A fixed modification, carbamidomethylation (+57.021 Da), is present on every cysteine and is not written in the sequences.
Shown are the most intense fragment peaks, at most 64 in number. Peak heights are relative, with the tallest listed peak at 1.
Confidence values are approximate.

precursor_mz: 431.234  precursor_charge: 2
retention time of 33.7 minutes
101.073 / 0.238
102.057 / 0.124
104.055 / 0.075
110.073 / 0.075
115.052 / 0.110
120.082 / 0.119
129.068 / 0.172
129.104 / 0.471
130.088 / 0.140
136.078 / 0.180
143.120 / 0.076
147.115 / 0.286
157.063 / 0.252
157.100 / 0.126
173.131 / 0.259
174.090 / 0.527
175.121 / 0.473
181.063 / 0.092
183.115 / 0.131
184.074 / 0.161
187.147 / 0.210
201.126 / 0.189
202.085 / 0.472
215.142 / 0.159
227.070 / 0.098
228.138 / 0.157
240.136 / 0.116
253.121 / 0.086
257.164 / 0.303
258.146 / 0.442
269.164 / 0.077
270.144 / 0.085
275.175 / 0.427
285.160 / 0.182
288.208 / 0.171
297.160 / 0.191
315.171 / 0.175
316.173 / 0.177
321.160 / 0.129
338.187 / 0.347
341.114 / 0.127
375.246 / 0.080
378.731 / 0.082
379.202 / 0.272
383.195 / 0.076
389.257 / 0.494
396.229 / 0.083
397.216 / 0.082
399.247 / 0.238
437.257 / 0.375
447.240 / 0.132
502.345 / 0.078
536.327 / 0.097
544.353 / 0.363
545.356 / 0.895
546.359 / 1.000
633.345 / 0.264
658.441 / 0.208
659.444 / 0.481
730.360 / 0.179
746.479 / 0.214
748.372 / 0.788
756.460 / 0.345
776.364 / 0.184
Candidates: {"LDN(-17.03)VVYR": "moderate, 75%"}
Precursor neutral mass: 860.453 Da
Labelled peaks:
748.37 y6
175.12 y1
437.26 y3
338.19 y2
633.35 y5
201.13 a2
136.08 immonium Y
730.36 y6-H2O
321.16 y2-NH3
536.33 y4

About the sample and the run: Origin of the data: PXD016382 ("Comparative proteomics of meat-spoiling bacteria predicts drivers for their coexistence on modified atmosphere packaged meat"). Sample conditions: material: bacterial cells; medium: meat simulation medium; time: exponential growth phase. Proteolysis: trypsin. Spectra were recorded on Q Exactive HF-X using HCD fragmentation.